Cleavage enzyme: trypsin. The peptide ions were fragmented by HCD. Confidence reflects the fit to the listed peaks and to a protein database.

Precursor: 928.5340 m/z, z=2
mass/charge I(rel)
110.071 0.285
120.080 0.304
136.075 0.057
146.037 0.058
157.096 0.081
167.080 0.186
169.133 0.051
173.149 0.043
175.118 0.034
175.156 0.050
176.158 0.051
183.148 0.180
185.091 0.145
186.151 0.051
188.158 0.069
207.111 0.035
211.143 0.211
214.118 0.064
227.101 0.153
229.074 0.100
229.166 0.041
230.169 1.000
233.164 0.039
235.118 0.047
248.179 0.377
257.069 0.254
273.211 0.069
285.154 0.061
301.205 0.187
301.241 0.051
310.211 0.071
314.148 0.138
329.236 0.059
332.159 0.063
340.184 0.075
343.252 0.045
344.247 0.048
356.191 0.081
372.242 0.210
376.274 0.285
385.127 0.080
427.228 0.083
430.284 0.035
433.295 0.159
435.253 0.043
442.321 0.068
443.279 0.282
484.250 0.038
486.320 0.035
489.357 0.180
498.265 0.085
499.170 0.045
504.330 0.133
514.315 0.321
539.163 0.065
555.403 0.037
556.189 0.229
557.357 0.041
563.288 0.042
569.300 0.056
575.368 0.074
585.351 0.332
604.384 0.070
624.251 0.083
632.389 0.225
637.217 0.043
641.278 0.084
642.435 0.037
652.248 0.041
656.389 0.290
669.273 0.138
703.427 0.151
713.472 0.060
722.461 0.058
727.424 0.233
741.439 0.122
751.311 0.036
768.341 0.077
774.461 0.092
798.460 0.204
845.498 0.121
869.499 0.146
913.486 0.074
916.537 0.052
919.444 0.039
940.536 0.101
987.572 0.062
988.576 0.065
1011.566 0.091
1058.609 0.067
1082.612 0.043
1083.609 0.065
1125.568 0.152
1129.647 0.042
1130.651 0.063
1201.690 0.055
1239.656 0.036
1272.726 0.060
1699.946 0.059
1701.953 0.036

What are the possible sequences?
(tmt)-AAAAAAAAAAAAAAGAAGK(tmt)
Certainty: 99%
Other possibilities: none close

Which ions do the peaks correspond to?
y1 376.274
y2 433.295
y3 504.330
y4 575.368
y5 632.389
y6 703.427
y7 774.461
y8 845.498
y9 916.537
y10 987.572
y11 1058.609
y12 1129.647
b1 301.205
b2 372.242
b3 443.279
b4 514.315
b5 585.351
b6 656.389
b7 727.424
b8 798.460
b9 869.499
b10 940.536
b11 1011.566
b12 1082.612
y3-H2O 486.320
y4-H2O 557.357
a1 273.211
a2 344.247
internal AAA 214.118
internal AAAA 285.154
tag ion 230.169
y10 isotope 988.576

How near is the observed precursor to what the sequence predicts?
From the calculated m/z, 928.5413, an error of -7.9 ppm follows.

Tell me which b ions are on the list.
b1, b2, b3, b4, b5, b6, b7, b8, b9, b10, b11 and b12.

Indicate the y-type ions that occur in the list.
y1, y2, y3, y4, y5, y6, y7, y8, y9, y10, y11 and y12.